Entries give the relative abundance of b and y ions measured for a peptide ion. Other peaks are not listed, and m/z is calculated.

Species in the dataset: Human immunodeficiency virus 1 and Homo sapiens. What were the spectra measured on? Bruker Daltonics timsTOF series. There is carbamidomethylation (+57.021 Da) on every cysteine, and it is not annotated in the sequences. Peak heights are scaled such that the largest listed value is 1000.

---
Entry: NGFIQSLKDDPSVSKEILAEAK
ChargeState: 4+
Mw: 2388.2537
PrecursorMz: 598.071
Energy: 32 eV
mz: [1271.72, 1036.07, 1003.52, 988.57, 979.53, 915.50, 901.54, 815.44, 773.44, 751.39, 693.88, 644.40, 636.36, 587.84, 559.78, 531.31, 494.79, 451.27, 418.23, 347.19, 319.14, 218.15]
intensity: [372, 667, 308, 590, 423, 449, 680, 423, 474, 795, 526, 474, 590, 1000, 692, 705, 795, 628, 590, 474, 474, 654]
label: ["y12", "y19^2", "b9", "y9", "y18^2", "y17^2", "y8", "y15^2", "y7", "y14^2", "y13^2", "y6", "y12^2", "y11^2", "b10^2", "y5", "y9^2", "y8^2", "y4", "y3", "b3", "y2"]

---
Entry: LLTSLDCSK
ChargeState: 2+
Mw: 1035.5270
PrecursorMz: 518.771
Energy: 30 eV
mz: [810.37, 709.32, 622.29, 509.20, 394.18, 234.14]
intensity: [44, 1000, 163, 181, 137, 98]
label: ["y7", "y6", "y5", "y4", "y3", "y2"]

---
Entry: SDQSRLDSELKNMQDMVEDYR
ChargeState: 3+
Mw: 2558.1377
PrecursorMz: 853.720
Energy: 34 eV
mz: [1300.53, 1236.56, 1131.53, 1111.49, 1071.50, 1053.98, 1018.44, 927.39, 879.40, 816.89, 802.37, 771.36, 687.34, 687.34, 681.32, 650.77, 582.25, 566.27, 453.21, 338.18]
intensity: [1000, 337, 306, 510, 296, 521, 326, 561, 398, 398, 296, 275, 357, 459, 306, 490, 316, 428, 275, 592]
label: ["y10", "y20^2", "b10", "b19^2", "y17^2", "b18^2", "b9", "y7", "y14^2", "b14^2", "b7", "y12^2", "b6", "b12^2", "y5", "y10^2", "y4", "b10^2", "y3", "y2"]

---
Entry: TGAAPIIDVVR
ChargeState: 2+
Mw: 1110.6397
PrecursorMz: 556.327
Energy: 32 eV
mz: [1010.60, 953.58, 882.54, 811.50, 714.45, 601.37, 511.29, 488.28, 398.20, 373.26, 301.15, 230.11]
intensity: [66, 93, 148, 1000, 105, 322, 69, 295, 105, 126, 87, 133]
label: ["y10", "y9", "y8", "y7", "y6", "y5", "b6", "y4", "b5", "y3", "b4", "b3"]

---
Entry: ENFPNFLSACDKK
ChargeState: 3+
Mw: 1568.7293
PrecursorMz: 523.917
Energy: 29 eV
mz: [1082.53, 968.49, 821.42, 749.33, 712.32, 708.33, 663.83, 621.30, 602.26, 590.29, 550.27, 541.77, 275.21, 244.09]
intensity: [312, 473, 333, 323, 538, 720, 355, 409, 473, 1000, 365, 495, 344, 742]
label: ["y9", "y8", "y7", "b6", "b12^2", "y6", "y11^2", "y5", "b5", "y10^2", "y4", "y9^2", "y2", "b2"]

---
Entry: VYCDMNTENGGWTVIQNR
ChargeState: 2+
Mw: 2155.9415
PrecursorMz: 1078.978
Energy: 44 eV
mz: [1528.58, 1184.43, 1127.41, 1030.54, 1013.37, 916.50, 730.42, 629.37, 538.20, 530.30, 417.22]
intensity: [279, 299, 211, 231, 197, 224, 224, 490, 224, 292, 1000]
label: ["b13", "b10", "b9", "y9", "b8", "y7", "y6", "y5", "b4", "y4", "y3"]

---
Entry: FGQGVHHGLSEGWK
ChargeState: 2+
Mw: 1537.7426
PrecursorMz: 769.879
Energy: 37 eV
mz: [1050.51, 913.45, 776.39, 763.36, 719.37, 626.30, 519.26, 489.25, 390.21, 390.18, 333.16]
intensity: [483, 883, 733, 617, 917, 450, 483, 483, 683, 1000, 633]
label: ["y9", "y8", "y7", "b7", "y6", "b6", "y4", "b5", "y3", "b4", "b3"]

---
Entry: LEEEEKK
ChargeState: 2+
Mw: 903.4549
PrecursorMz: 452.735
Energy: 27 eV
mz: [791.38, 662.34, 533.29, 501.22, 404.25, 243.13]
intensity: [1000, 641, 517, 607, 292, 393]
label: ["y6", "y5", "y4", "b4", "y3", "b2"]

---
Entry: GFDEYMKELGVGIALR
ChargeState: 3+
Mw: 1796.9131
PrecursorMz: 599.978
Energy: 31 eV
mz: [1186.70, 1055.66, 927.56, 871.37, 798.52, 797.42, 739.91, 685.44, 628.41, 612.23, 593.85, 529.35, 472.32, 359.24]
intensity: [462, 375, 337, 612, 625, 650, 1000, 387, 550, 500, 987, 375, 363, 812]
label: ["y11", "y10", "y9", "b7", "y8", "y14^2", "y13^2", "y7", "y6", "b5", "y11^2", "y5", "y4", "y3"]

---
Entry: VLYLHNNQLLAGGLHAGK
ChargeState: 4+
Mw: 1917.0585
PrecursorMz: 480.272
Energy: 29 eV
mz: [854.45, 853.46, 823.48, 710.39, 640.36, 639.36, 626.37, 582.34, 525.31, 489.31, 412.24, 412.23, 355.70, 275.17, 204.13]
intensity: [417, 458, 438, 427, 302, 344, 354, 500, 344, 260, 1000, 656, 1000, 500, 896]
label: ["b7", "y16^2", "y9", "y8", "b11^2", "y7", "b5", "y6", "y5", "b4", "y9^2", "y4", "y8^2", "y3", "y2"]

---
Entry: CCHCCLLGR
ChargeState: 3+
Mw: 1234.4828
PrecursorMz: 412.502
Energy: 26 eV
mz: [778.37, 778.19, 618.34, 618.16, 458.31, 458.22, 458.13, 446.14, 345.22, 321.07, 309.58]
intensity: [753, 480, 688, 377, 584, 870, 545, 597, 1000, 351, 779]
label: ["y6", "b5", "y5", "b4", "y4", "y7^2", "b3", "b6^2", "y3", "b2", "b4^2"]

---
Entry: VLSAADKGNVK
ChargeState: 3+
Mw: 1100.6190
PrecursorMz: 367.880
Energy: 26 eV
mz: [889.47, 802.44, 731.40, 660.37, 557.29, 545.34, 445.24, 417.25, 401.72, 366.21, 360.22, 330.69, 246.18]
intensity: [423, 846, 260, 342, 301, 260, 1000, 528, 870, 244, 398, 423, 382]
label: ["y9", "y8", "y7", "y6", "b6", "y5", "y9^2", "y4", "y8^2", "y7^2", "y3", "y6^2", "y2"]

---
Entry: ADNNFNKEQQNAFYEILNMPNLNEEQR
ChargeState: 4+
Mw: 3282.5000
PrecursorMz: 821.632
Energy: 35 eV
mz: [1374.60, 1303.57, 1244.57, 1143.02, 1130.53, 1077.50, 1048.00, 999.49, 963.93, 933.41, 907.39, 902.43, 842.87, 804.36, 788.39, 761.34, 735.87, 687.81, 675.31, 622.79, 595.27, 565.77, 561.26, 500.25, 415.16]
intensity: [363, 310, 274, 381, 274, 460, 239, 1000, 513, 620, 487, 327, 354, 274, 442, 478, 398, 292, 682, 239, 274, 522, 442, 867, 230]
label: ["b12", "b11", "y10", "b19^2", "y9", "b18^2", "y17^2", "y8", "b16^2", "b8", "b15^2", "y7", "b14^2", "b7", "y6", "b13^2", "y12^2", "b12^2", "y5", "y10^2", "b10^2", "y9^2", "y4", "y8^2", "b4"]

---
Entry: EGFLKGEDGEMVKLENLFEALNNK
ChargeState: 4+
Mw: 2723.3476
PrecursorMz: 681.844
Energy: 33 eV
mz: [1292.58, 1289.63, 1193.51, 1075.53, 1062.56, 1062.47, 1047.01, 1019.00, 945.47, 933.43, 888.93, 876.41, 835.43, 831.95, 831.91, 767.38, 766.43, 761.38, 716.89, 688.36, 632.34, 575.32, 559.32, 531.74, 488.28, 474.76, 418.22, 375.20, 344.68, 334.14]
intensity: [267, 333, 371, 390, 295, 362, 267, 219, 400, 628, 552, 390, 581, 1000, 628, 438, 409, 314, 229, 990, 229, 314, 609, 276, 933, 352, 590, 571, 419, 267]
label: ["b12", "b23^2", "b11", "y19^2", "y9", "b10", "y18^2", "b18^2", "b17^2", "b9", "b16^2", "b8", "y7", "y14^2", "b15^2", "b14^2", "y13^2", "b7", "y12^2", "y6", "b6", "b5", "y5", "b10^2", "y4", "y8^2", "y7^2", "y3", "y6^2", "b3"]